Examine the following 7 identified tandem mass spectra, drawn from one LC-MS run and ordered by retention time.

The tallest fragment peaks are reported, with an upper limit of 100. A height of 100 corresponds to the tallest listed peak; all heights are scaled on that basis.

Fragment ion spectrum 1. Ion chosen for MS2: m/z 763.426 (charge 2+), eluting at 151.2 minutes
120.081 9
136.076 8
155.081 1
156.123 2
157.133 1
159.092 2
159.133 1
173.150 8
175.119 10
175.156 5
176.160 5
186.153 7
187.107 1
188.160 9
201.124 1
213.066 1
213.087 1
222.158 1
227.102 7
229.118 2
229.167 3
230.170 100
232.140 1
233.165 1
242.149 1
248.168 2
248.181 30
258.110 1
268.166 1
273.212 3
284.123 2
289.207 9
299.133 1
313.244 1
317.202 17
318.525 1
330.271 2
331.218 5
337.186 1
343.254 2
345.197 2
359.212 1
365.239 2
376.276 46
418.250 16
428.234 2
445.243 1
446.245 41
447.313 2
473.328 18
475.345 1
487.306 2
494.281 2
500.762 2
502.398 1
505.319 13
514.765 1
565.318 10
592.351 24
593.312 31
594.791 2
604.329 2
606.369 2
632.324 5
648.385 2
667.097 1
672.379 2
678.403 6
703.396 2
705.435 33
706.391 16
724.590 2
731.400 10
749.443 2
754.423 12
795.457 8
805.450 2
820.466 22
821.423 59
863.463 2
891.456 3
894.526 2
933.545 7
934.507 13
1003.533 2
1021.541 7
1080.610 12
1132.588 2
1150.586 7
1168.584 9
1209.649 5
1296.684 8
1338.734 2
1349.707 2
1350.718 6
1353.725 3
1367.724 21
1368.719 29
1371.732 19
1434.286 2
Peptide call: [+229.1629]-SEFIDLSEK[+229.1629] (99%)
Cleavages seen: 8 of 8; Protein's organism: Homo sapiens
Peak labels: 120.081 = immonium F | 201.124 = int. LS | 229.118 = int. ID | 230.170 = whole tag | 289.207 = a1 | 317.202 = b1 | 376.276 = y1 | 418.250 = a2 | 428.234 = b2-H2O | 446.245 = b2 | 487.306 = y2-H2O | 505.319 = y2 | 565.318 = a3 | 592.351 = y3 | 593.312 = b3 | 678.403 = a4 | 705.435 = y4 | 706.391 = b4 | 754.423 = parent-H2O++ | 820.466 = y5 | 821.423 = b5 | 933.545 = y6 | 934.507 = b6 | 1003.533 = b7-H2O | 1021.541 = b7 | 1080.610 = y7 | 1150.586 = b8 | 1209.649 = y8

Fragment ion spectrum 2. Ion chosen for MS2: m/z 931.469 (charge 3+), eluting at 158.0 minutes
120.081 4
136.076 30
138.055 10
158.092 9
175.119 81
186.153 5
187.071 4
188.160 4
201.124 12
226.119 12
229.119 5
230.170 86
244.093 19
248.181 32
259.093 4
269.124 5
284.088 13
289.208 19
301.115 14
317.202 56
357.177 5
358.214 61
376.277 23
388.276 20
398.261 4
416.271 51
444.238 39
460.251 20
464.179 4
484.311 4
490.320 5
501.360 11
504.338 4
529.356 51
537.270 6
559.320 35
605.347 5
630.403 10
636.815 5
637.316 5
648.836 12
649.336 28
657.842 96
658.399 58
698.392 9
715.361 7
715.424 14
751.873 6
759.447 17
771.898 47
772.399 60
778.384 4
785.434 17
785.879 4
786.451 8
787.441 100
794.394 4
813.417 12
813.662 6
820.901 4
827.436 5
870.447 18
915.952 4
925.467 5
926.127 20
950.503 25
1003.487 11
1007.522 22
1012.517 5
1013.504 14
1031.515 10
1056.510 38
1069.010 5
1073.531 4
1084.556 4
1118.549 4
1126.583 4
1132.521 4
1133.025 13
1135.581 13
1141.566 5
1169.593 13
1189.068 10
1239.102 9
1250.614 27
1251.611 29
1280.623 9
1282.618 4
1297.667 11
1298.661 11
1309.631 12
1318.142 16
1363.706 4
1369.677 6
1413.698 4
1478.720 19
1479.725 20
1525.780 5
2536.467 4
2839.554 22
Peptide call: [+229.1629]-SVLEEYGQDLDQLGEGDRVGVER (99%)
Cleavages seen: 17 of 22; Protein's organism: Homo sapiens
Peak labels: 136.076 = immonium Y | 158.092 = y1-NH3 | 175.119 = y1 | 187.071 = int. GE | 201.124 = int. DL-CO | 229.119 = int. DL | 230.170 = whole tag | 244.093 = int. QD | 259.093 = int. EE | 289.208 = a1 | 301.115 = int. GQD | 317.202 = b1 | 357.177 = int. QDL | 358.214 = y6++ | 388.276 = a2 | 398.261 = b2-H2O | 416.271 = b2 | 444.238 = y8++ | 460.251 = y4 | 464.179 = int. YGQD | 501.360 = a3 | 529.356 = b3 | 537.270 = y10++ | 559.320 = y5 | 630.403 = a4 | 648.836 = y12-H2O++ | 657.842 = y12++ | 658.399 = b4 | 698.392 = y6-NH3 | 715.361 = y13++ | 715.424 = y6 | 759.447 = a5 | 771.898 = y14++ | 772.399 = y14++ isotope | 787.441 = b5 | 813.417 = y7-NH3 | 820.901 = y15-NH3++ | 870.447 = y8-NH3 | 925.467 = parent-H2O+++ | 950.503 = b6 | 1003.487 = y18++ | 1007.522 = b7 | 1056.510 = y10-NH3 | 1073.531 = y10 | 1118.549 = b8-NH3 | 1132.521 = y20++ | 1135.581 = b8 | 1169.593 = y11-NH3 | 1189.068 = y21++ | 1250.614 = b9 | 1251.611 = b9 isotope | 1363.706 = b10 | 1478.720 = b11 | 1479.725 = b11 isotope

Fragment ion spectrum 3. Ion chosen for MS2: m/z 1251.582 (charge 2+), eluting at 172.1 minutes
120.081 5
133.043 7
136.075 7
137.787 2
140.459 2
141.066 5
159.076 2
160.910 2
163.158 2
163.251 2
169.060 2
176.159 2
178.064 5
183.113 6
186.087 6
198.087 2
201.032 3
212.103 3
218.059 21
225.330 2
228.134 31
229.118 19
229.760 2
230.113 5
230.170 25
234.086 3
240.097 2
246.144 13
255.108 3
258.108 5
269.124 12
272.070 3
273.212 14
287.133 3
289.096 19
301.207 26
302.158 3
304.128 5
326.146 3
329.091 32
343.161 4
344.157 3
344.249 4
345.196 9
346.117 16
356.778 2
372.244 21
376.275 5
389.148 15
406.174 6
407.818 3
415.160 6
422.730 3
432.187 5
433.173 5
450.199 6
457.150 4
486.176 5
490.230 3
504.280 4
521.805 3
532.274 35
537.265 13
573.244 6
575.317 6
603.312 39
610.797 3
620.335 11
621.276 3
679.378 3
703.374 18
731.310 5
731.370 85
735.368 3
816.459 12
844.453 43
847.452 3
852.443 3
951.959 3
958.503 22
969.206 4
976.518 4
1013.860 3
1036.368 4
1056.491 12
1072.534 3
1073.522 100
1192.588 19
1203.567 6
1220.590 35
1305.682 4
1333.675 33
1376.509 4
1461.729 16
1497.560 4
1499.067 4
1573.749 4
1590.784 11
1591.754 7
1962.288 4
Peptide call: [+229.1629]-AAC[+57.0215]AQLNDFLQEYGTQGC[+57.0215]QV (99%)
Cleavages seen: 14 of 19
Peak labels: 120.081 = immonium F | 133.043 = immonium C(cam) | 136.075 = immonium Y | 141.066 = int. GT-H2O | 159.076 = int. GT | 186.087 = int. QG | 212.103 = int. TQ-H2O | 218.059 = int. GC[+57.0215] | 228.134 = y2-H2O | 229.118 = y2-NH3 | 230.113 = int. TQ | 230.170 = whole tag | 240.097 = int. QE-H2O | 246.144 = y2 | 258.108 = int. QE | 269.124 = int. GTQ-H2O | 273.212 = a1 | 287.133 = int. GTQ | 289.096 = int. C[+57.0215]Q | 301.207 = b1 | 343.161 = int. LND | 344.157 = int. GTQG | 344.249 = a2 | 346.117 = int. QGC[+57.0215] | 372.244 = b2 | 389.148 = y3-NH3 | 406.174 = y3 | 450.199 = int. YGTQ | 490.230 = int. LNDF | 504.280 = a3 | 532.274 = b3 | 575.317 = a4 | 603.312 = b4 | 703.374 = a5 | 731.310 = y7-H2O | 731.370 = b5 | 816.459 = a6 | 844.453 = b6 | 958.503 = b7 | 1056.491 = b8-NH3 | 1073.522 = b8 | 1192.588 = a9 | 1203.567 = b9-NH3 | 1220.590 = b9 | 1305.682 = a10 | 1333.675 = b10 | 1461.729 = b11 | 1573.749 = b12-NH3 | 1590.784 = b12

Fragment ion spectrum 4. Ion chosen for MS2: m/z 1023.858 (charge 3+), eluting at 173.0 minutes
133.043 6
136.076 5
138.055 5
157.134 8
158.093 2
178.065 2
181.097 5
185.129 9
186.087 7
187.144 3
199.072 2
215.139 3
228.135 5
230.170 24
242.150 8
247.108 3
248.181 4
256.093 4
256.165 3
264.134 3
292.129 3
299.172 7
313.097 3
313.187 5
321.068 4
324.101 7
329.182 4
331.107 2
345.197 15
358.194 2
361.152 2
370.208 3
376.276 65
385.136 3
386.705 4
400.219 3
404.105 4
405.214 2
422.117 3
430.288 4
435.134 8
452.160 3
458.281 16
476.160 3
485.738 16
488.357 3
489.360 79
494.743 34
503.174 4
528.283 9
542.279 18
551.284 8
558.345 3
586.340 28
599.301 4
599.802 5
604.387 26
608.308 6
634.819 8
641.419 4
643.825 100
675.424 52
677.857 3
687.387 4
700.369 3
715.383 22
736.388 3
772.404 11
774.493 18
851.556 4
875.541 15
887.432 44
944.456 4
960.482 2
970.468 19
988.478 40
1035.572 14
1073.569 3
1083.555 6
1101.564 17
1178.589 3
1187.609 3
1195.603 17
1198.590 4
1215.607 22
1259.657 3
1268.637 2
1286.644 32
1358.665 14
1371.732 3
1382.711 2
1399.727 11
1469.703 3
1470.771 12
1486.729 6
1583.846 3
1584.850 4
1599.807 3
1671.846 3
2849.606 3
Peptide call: [+229.1629]-DIQEGDTLNAIALQYC[+57.0215]C[+57.0215]TVADIK[+229.1629] (99%)
Cleavages seen: 22 of 22; Protein's organism: Homo sapiens
Peak labels: 133.043 = immonium C(cam) | 136.076 = immonium Y | 157.134 = int. AI-CO | 158.093 = int. NA-CO | 185.129 = int. AI | 186.087 = int. NA | 187.144 = int. TL-CO | 215.139 = int. TL | 228.135 = int. LN | 230.170 = whole tag | 242.150 = int. IQ | 256.165 = int. AIA | 264.134 = int. QY-CO | 292.129 = int. QY | 299.172 = int. LNA | 313.187 = int. ALQ | 321.068 = int. C[+57.0215]C[+57.0215] | 324.101 = int. YC[+57.0215] | 329.182 = int. TLN | 345.197 = b1 | 361.152 = int. C[+57.0215]TV | 370.208 = int. NAIA | 376.276 = y1 | 400.219 = int. TLNA | 404.105 = int. C[+57.0215]C[+57.0215]T-H2O | 405.214 = int. LQY | 422.117 = int. C[+57.0215]C[+57.0215]T | 430.288 = a2 | 452.160 = int. QYC[+57.0215] | 458.281 = b2 | 489.360 = y2 | 558.345 = a3 | 586.340 = b3 | 604.387 = y3 | 675.424 = y4 | 687.387 = a4 | 715.383 = b4 | 772.404 = b5 | 774.493 = y5 | 875.541 = y6 | 887.432 = b6 | 960.482 = a7 | 970.468 = b7-H2O | 988.478 = b7 | 1035.572 = y7 | 1073.569 = a8 | 1083.555 = b8-H2O | 1101.564 = b8 | 1187.609 = a9 | 1195.603 = y8 | 1198.590 = b9-NH3 | 1215.607 = b9 | 1268.637 = b10-H2O | 1286.644 = b10 | 1358.665 = y9 | 1371.732 = a11 | 1382.711 = b11-NH3 | 1399.727 = b11 | 1469.703 = y10-NH3 | 1470.771 = b12 | 1486.729 = y10 | 1583.846 = b13 | 1584.850 = b13 isotope | 1599.807 = y11

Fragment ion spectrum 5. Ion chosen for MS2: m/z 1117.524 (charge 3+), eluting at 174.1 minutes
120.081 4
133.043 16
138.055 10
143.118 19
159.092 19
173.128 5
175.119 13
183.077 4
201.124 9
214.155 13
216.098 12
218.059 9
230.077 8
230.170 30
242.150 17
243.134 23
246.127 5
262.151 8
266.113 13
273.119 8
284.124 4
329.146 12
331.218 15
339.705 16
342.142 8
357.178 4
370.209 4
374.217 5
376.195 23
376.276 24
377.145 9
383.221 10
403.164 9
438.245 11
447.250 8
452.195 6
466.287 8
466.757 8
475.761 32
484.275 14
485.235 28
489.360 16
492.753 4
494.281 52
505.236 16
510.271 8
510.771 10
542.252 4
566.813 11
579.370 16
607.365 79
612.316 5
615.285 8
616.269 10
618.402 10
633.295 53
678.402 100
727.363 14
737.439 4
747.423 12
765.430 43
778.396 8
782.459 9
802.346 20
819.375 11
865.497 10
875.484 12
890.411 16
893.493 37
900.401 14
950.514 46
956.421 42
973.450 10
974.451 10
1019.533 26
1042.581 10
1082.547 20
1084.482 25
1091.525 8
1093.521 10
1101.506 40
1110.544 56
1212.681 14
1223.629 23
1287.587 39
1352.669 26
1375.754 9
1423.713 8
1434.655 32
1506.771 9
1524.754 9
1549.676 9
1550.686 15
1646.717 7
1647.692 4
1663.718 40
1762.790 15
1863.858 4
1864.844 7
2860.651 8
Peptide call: [+229.1629]-TYIASQGC[+57.0215]LEATVNDFWQM[+15.9949]AWQENSR (90%)
Cleavages seen: 19 of 25; Protein's organism: Homo sapiens
Peak labels: 120.081 = immonium F | 133.043 = immonium C(cam) | 159.092 = immonium W | 173.128 = int. TV-CO | 175.119 = y1 | 201.124 = int. TV | 216.098 = int. SQ | 218.059 = int. GC[+57.0215] | 230.077 = int. ND | 230.170 = whole tag | 243.134 = int. LE | 262.151 = y2 | 273.119 = int. SQG | 329.146 = int. VND | 331.218 = b1 | 376.195 = y3 | 377.145 = int. NDF | 403.164 = int. C[+57.0215]LE | 466.287 = a2 | 494.281 = b2 | 505.236 = y4 | 579.370 = a3 | 607.365 = b3 | 615.285 = y5-H2O | 616.269 = y5-NH3 | 633.295 = y5 | 678.402 = b4 | 737.439 = a5 | 747.423 = b5-H2O | 765.430 = b5 | 802.346 = y6-NH3 | 819.375 = y6 | 865.497 = a6 | 875.484 = b6-H2O | 890.411 = y7 | 893.493 = b6 | 950.514 = b7 | 973.450 = y8-CH4SO | 974.451 = y8-CH4SO isotope | 1082.547 = a8 | 1093.521 = b8-NH3 | 1101.506 = y9-CH4SO | 1110.544 = b8 | 1223.629 = b9 | 1287.587 = y10-CH4SO | 1352.669 = b10 | 1423.713 = b11 | 1434.655 = y11-CH4SO | 1524.754 = b12 | 1549.676 = y12-CH4SO | 1550.686 = y12-CH4SO isotope | 1663.718 = y13-CH4SO | 1762.790 = y14-CH4SO

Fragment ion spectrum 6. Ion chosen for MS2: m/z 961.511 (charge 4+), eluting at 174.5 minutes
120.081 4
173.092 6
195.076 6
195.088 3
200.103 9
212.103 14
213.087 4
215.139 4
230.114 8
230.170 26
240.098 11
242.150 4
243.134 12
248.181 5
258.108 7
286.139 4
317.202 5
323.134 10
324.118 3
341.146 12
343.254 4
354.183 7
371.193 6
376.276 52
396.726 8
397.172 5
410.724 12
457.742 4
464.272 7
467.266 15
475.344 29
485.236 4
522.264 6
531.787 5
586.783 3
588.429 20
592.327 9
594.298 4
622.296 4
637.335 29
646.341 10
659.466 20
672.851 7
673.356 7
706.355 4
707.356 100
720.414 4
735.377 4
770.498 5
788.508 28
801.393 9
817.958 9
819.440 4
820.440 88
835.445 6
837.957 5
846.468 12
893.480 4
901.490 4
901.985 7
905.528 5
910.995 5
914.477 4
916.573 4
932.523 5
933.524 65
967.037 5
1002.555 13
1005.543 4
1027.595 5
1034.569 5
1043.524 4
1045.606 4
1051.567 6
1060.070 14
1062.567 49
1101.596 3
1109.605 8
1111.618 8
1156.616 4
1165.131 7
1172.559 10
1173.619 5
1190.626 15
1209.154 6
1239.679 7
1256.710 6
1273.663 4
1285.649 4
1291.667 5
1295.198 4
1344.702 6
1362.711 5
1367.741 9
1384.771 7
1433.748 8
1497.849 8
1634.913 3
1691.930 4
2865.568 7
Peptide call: [+229.1629]-SFQDILEQTAAQVDALQGHLQQM[+15.9949]EQEALVK[+229.1629] (90%)
Cleavages seen: 18 of 29; Protein's organism: Homo sapiens
Peak labels: 120.081 = immonium F | 173.092 = int. TA | 195.088 = int. GH | 200.103 = int. AQ | 212.103 = int. QT-H2O | 215.139 = int. LE-CO | 230.114 = int. QT | 230.170 = whole tag | 240.098 = int. EQ-H2O | 242.150 = int. LQ | 243.134 = int. LE | 258.108 = int. EQ | 286.139 = int. VDA | 317.202 = b1 | 371.193 = int. LEQ | 376.276 = y1 | 464.272 = b2 | 475.344 = y2 | 588.429 = y3 | 592.327 = b3 | 659.466 = y4 | 707.356 = b4 | 770.498 = y5-H2O | 788.508 = y5 | 820.440 = b5 | 905.528 = a6 | 916.573 = y6 | 933.524 = b6 | 1027.595 = y7-H2O | 1034.569 = a7 | 1045.606 = y7 | 1062.567 = b7 | 1190.626 = b8 | 1256.710 = y9-CH4SO | 1273.663 = b9-H2O | 1291.667 = b9 | 1344.702 = b10-H2O | 1362.711 = b10 | 1384.771 = y10-CH4SO | 1433.748 = b11 | 1497.849 = y11-CH4SO | 1634.913 = y12-CH4SO | 1691.930 = y13-CH4SO

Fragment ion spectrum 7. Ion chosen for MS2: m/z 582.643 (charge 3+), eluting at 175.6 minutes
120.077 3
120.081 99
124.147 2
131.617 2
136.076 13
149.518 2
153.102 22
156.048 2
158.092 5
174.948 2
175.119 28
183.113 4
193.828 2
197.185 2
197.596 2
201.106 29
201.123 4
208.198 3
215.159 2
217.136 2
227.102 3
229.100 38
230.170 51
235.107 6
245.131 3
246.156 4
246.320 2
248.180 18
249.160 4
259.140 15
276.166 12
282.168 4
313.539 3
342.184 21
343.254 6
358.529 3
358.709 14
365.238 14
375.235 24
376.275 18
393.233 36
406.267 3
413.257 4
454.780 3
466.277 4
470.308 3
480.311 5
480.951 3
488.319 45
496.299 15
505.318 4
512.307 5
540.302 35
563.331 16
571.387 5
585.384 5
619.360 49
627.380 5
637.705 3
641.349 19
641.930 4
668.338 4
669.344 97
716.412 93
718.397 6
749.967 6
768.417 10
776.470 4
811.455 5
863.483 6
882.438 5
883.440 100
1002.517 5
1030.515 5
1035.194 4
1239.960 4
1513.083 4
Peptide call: [+229.1629]-YFEVDFPMIVTR (99%)
Cleavages seen: 11 of 11; Protein's organism: Homo sapiens
Peak labels: 120.081 = immonium F | 136.076 = immonium Y | 158.092 = y1-NH3 | 175.119 = y1 | 183.113 = int. VT-H2O | 201.106 = int. PM-CO | 201.123 = int. VT | 229.100 = int. PM | 230.170 = whole tag | 245.131 = int. FP | 259.140 = y2-NH3 | 276.166 = y2 | 342.184 = int. PMI | 358.709 = y6++ | 365.238 = a1 | 375.235 = y3 | 393.233 = b1 | 470.308 = y4-H2O | 488.319 = y4 | 512.307 = a2 | 540.302 = b2 | 619.360 = y5 | 641.349 = a3 | 668.338 = y11-H2O++ | 669.344 = b3 | 716.412 = y6 | 768.417 = b4 | 863.483 = y7 | 883.440 = b5 | 1002.517 = a6 | 1030.515 = b6

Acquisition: The sample comes from Homo sapiens. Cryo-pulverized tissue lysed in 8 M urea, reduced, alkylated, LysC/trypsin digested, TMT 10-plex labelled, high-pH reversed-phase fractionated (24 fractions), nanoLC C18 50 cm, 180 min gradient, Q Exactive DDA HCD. The sample: material: lung tissue; clinical group: never-smoker lung adenocarcinoma without EGFR or ALK alteration; extract: tryptic peptides, high-pH reversed-phase fraction, global proteome; fraction: 11. Digested with trypsin. Setup: Q Exactive, HCD.